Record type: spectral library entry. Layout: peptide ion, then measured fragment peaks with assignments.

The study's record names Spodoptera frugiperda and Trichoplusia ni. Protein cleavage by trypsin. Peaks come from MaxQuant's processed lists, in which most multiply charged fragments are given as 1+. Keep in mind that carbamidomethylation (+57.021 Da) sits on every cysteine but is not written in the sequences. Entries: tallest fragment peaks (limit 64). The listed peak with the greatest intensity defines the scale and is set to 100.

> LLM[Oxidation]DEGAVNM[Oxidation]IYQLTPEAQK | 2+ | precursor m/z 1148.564
110.072 8
120.081 5
129.066 9 GA internal
129.102 13 y1-H2O
130.086 7 y1-NH3
133.043 4
136.076 4 imm. Y
147.113 11 y1
166.086 5
175.119 7
180.102 4
199.072 5
199.108 4 TP internal
199.180 11 a2
215.140 4 LT internal
216.134 4
223.075 4
227.103 7 PE internal
227.175 12 b2
234.145 16
242.151 4 QL internal
244.074 4
257.161 7 y2-H2O
258.145 10 y2-NH3
261.127 5 LM[Oxidation] internal
262.086 8 NM[Oxidation] internal
263.069 14 M[Oxidation]D internal
272.070 10
275.171 9 y2
290.081 6
298.140 10 PEA internal
311.171 4
328.113 4
346.208 20 y3
347.231 7
357.168 5
374.209 7 b3
375.170 4 NM[Oxidation]I internal
376.153 7 LM[Oxidation]D internal
392.112 10 M[Oxidation]DE internal
426.196 13 PEAQ internal
433.212 25
460.314 6
475.252 4 y4
489.238 5 b4
505.197 4 LM[Oxidation]DE internal
527.248 4
554.288 11 y5-H2O
572.304 100 y5
673.351 33 y6
683.335 4
687.384 4
746.338 6 b7
781.403 3
786.437 12 y7
897.473 9 y8-NH3
914.497 8 y8
1042.496 5
1077.557 21 y9
1131.537 4
1387.724 10 y12-CH4SO
1451.722 7 y12
1487.798 5
1614.835 5
Estimated probability: 99%

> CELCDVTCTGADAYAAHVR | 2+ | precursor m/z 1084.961
129.103 3
131.118 3
133.043 18 a1
136.076 4 imm. Y
171.076 4
175.119 21 y1
199.053 4
199.071 10
230.060 3
262.086 28 a2
272.069 4 b2-H2O
273.052 3
274.122 8 LC internal
274.187 13 y2
276.065 18 CD internal
290.080 94 b2
298.141 5
344.124 3
347.138 5
375.132 11 CDV internal
375.171 5 a3
385.153 6 b3-H2O
389.149 23 LCD internal
394.221 5 y3-NH3
403.165 57 b3
411.247 21 y3
420.191 5
458.164 5
472.188 4
476.179 5 CDVT internal
482.283 17 y4
500.177 4
518.187 3
553.320 20 y5
563.194 7 b4
569.201 3
587.209 5
589.260 3
617.255 3
660.210 5 b5-H2O
678.220 19 b5
716.383 15 y6
732.268 4
749.296 6 a6
777.284 5 b6
787.421 61 y7
860.321 3 b7-H2O
902.449 18 y8
973.489 12 y9
1030.507 49 y10
1131.553 42 y11
1171.553 6
1218.517 3
1271.705 4
1274.559 8 y12-NH3
1291.583 51 y12
1348.612 4
1375.619 10
1392.631 100 y13
1491.699 25 y14
1606.725 24 y15
1608.710 3
1766.758 18 y16
1768.751 3
Estimated probability: 99%

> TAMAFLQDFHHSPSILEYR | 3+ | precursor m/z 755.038
110.072 47 imm. H
120.081 63 imm. F
127.087 10
129.103 19
130.086 12
136.076 19 imm. Y
143.118 11
145.097 100 a2
147.113 20
171.113 27
173.092 96 b2
173.128 23 SI-CO internal
175.090 24 AM-CO internal
175.119 37 y1
199.108 16
201.124 31 SI internal
203.085 26 AM internal
215.139 16 LE-CO internal
226.082 25
228.135 10
233.165 12
242.150 14 LQ internal
243.133 21 LE internal
244.093 76 QD internal
248.161 10
256.132 10
259.112 18
304.133 35 b3
311.171 16
327.166 18
338.182 46 y2
339.162 12
350.153 15 MAF internal
357.178 54 LQD internal
375.169 13 b4
452.250 10
507.271 15
523.281 10
580.310 14 y4
693.367 12
719.420 10
763.377 11 b7
799.468 70
854.495 14
877.479 83 y7
899.498 20
912.554 11
914.450 35
946.496 13 y8-H2O
963.492 13
964.508 95 y8
966.524 10
978.450 18
1038.615 56
1083.547 14
1101.571 98 y9
1151.696 34
1238.650 39
1385.689 11 y11
1610.759 33 y13-H2O
1741.868 35 y14
1888.935 39 y15
1959.968 45 y16
2091.014 22 y17
Estimated probability: 99%